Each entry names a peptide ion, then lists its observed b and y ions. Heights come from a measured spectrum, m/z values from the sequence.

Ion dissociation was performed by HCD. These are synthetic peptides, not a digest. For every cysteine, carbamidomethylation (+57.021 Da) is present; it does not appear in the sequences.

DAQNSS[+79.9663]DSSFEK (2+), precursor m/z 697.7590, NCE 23
147.113 = 16 (y1)
187.071 = 28 (b2)
276.155 = 22 (y2)
315.130 = 37 (b3)
423.224 = 10 (y3)
429.173 = 29 (b4)
510.256 = 14 (y4)
516.205 = 17 (b5)
540.698 = 3 (y9^2)
597.288 = 14 (y5)
604.727 = 100 (y10^2)
640.246 = 46 (y11^2)
712.315 = 8 (y6)
798.230 = 4 (b7)
879.313 = 32 (y7)
885.262 = 4 (b8)
966.345 = 44 (y8)
1080.388 = 88 (y9)
1248.405 = 7 (b11)

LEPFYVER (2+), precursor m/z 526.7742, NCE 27
175.119 = 2 (y1)
243.134 = 17 (b2)
304.162 = 1 (y2)
403.230 = 4 (y3)
405.711 = 100 (y6^2)
566.293 = 14 (y4)
713.362 = 7 (y5)
810.414 = 32 (y6)

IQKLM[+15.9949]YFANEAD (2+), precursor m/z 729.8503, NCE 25
134.045 = 15 (y1)
205.082 = 28 (y2)
242.150 = 49 (b2)
334.124 = 11 (y3)
370.245 = 9 (b3)
448.167 = 15 (y4)
470.752 = 2 (b7^2)
483.329 = 14 (b4)
506.270 = 4 (b8^2)
519.205 = 15 (y5)
563.292 = 18 (b9^2)
627.813 = 100 (b10^2)
630.364 = 35 (b5)
663.332 = 49 (b11^2)
666.273 = 17 (y6)
673.308 = 9 (y11^2)
793.428 = 22 (b6)
829.336 = 15 (y7)
940.496 = 23 (b7)
976.372 = 5 (y8)
1011.533 = 29 (b8)
1089.456 = 5 (y9)
1125.576 = 15 (b9)
1217.551 = 24 (y10)
1254.619 = 11 (b10)
1345.609 = 2 (y11)

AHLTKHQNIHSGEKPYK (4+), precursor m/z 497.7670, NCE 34
147.113 = 26 (y1)
209.103 = 100 (b2)
310.176 = 6 (y2)
322.187 = 30 (b3)
361.198 = 9 (y6^2)
394.216 = 8 (b10^3)
404.714 = 8 (y7^2)
407.229 = 40 (y3)
423.235 = 6 (b4)
473.243 = 7 (y8^2)
479.913 = 13 (y12^3)
522.291 = 6 (b9^2)
522.611 = 9 (y13^3)
535.324 = 9 (y4)
556.294 = 16 (y14^3)
586.807 = 7 (y10^2)
590.820 = 6 (b10^2)
593.988 = 35 (y15^3)
614.652 = 6 (b16^3)
639.674 = 5 (y16^3)
650.836 = 8 (y11^2)
719.365 = 20 (y12^2)
721.388 = 19 (y6)
727.368 = 11 (b13^2)
783.413 = 5 (y13^2)
808.420 = 30 (y7)
945.479 = 8 (y8)

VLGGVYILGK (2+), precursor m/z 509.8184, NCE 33
147.113 = 2 (y1)
204.134 = 13 (y2)
213.160 = 23 (b2)
270.181 = 2 (b3)
317.218 = 28 (y3)
327.203 = 7 (b4)
430.302 = 13 (y4)
593.366 = 14 (y5)
692.434 = 3 (y6)
749.456 = 9 (y7)
806.477 = 100 (y8)
919.561 = 22 (y9)

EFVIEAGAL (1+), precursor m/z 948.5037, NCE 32
132.102 = 3 (y1)
203.139 = 5 (y2)
260.160 = 4 (y3)
277.118 = 100 (b2)
331.198 = 6 (y4)
376.187 = 89 (b3)
460.240 = 4 (y5)
489.271 = 19 (b4)
618.313 = 8 (b5)
689.350 = 4 (b6)
746.372 = 6 (b7)
817.409 = 2 (b8)

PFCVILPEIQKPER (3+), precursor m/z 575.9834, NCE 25
245.128 = 32 (b2)
385.730 = 11 (y6^2)
401.214 = 11 (y3)
405.159 = 26 (b3)
498.777 = 53 (y8^2)
504.228 = 21 (b4)
529.309 = 11 (y4)
555.319 = 26 (y9^2)
611.861 = 47 (y10^2)
617.312 = 16 (b5)
657.368 = 11 (y5)
661.396 = 47 (y11^2)
730.396 = 16 (b6)
741.411 = 100 (y12^2)
814.945 = 26 (y13^2)
956.491 = 11 (b8)
996.547 = 32 (y8)

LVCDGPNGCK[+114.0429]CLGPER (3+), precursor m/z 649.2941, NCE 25
175.119 = 5 (y1)
213.160 = 19 (b2)
373.190 = 5 (b3)
401.214 = 5 (y3)
458.236 = 20 (y4)
487.248 = 4 (y7^2)
488.217 = 2 (b4)
567.263 = 2 (y8^2)
571.320 = 7 (y5)
595.774 = 4 (y9^2)
701.322 = 9 (y11^2)
729.832 = 28 (y12^2)
731.350 = 11 (y6)
787.346 = 22 (y13^2)
867.361 = 100 (y14^2)
916.895 = 13 (y15^2)
973.488 = 4 (y7)
1190.541 = 5 (y9)

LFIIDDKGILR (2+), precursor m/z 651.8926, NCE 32
175.119 = 9 (y1)
261.160 = 100 (b2)
374.244 = 24 (b3)
408.732 = 6 (y7^2)
458.309 = 15 (y4)
465.274 = 24 (y8^2)
521.816 = 45 (y9^2)
586.404 = 35 (y5)
595.351 = 16 (y10^2)
701.430 = 26 (y6)
816.457 = 72 (y7)
929.541 = 84 (y8)
1042.625 = 47 (y9)

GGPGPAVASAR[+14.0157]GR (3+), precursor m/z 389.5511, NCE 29
115.050 = 2 (b2)
212.103 = 3 (b3)
269.124 = 5 (b4)
316.185 = 3 (y6^2)
365.720 = 8 (y7^2)
401.238 = 15 (y8^2)
449.764 = 78 (y9^2)
478.275 = 100 (y10^2)
526.802 = 11 (y11^2)
560.326 = 2 (y5)
631.363 = 4 (y6)
730.432 = 2 (y7)
801.469 = 1 (y8)

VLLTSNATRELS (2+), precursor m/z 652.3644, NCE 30
106.050 = 5 (y1)
213.160 = 100 (b2)
219.134 = 4 (y2)
326.244 = 22 (b3)
427.292 = 7 (b4)
478.780 = 4 (b9^2)
504.278 = 5 (y4)
543.301 = 13 (b10^2)
546.288 = 3 (y10^2)
599.843 = 5 (b11^2)
605.325 = 15 (y5)
676.362 = 12 (y6)
790.405 = 25 (y7)
877.437 = 62 (y8)
956.552 = 4 (b9)
978.485 = 87 (y9)
1085.595 = 19 (b10)
1091.569 = 65 (y10)
1204.653 = 5 (y11)